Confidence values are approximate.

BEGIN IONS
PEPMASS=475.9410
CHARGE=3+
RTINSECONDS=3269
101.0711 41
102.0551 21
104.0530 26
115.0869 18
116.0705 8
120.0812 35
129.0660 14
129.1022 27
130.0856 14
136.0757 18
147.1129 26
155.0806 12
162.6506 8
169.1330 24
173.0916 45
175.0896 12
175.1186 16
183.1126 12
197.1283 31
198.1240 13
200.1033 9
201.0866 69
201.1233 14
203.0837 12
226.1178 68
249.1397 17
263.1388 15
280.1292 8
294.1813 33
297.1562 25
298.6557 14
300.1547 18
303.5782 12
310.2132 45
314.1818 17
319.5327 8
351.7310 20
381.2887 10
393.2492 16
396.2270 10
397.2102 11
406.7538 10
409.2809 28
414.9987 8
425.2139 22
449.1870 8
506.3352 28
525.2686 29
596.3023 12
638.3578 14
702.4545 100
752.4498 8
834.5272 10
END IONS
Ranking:
1) AEVPQAQPVLVFK | firm
Chemical formula: C67H108N16O18; Theoretical neutral mass: 1424.8028 Da; Mass error: -1.1 ppm; Share of listed intensity explained: 69%; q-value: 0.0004; Species: Bos taurus; Specificity: one end was not made by the enzyme; Residues the ladder does not order: A1-E2, P8-V9
Matched peaks:
101.0711: immonium Q
102.0551: immonium E
120.0812: immonium F
129.1022: y1-18
130.0856: y1-17
147.1129: y1
173.0916: a2
197.1283: y3^2
198.1240: internal PQ-28
200.1033: internal QA
201.0866: b2
226.1178: internal PQ
294.1813: y2
297.1562: internal PQA
300.1547: b3
310.2132: internal PVL
351.7310: y6^2
393.2492: y3
396.2270: internal VPQA
397.2102: b4
409.2809: internal PVLV
425.2139: internal PQAQ
506.3352: y4
525.2686: b5
596.3023: b6
702.4545: y6

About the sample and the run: This one is from Bos taurus. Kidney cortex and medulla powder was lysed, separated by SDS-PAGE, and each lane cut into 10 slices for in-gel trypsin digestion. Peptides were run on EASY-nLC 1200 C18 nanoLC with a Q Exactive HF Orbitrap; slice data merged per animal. Sample conditions: strain: German Holstein; material: kidney cortex and medulla; medium: total mixed ration, 15% crude protein. The peptides result from digestion with trypsin. Note that the instrument was Q Exactive HF.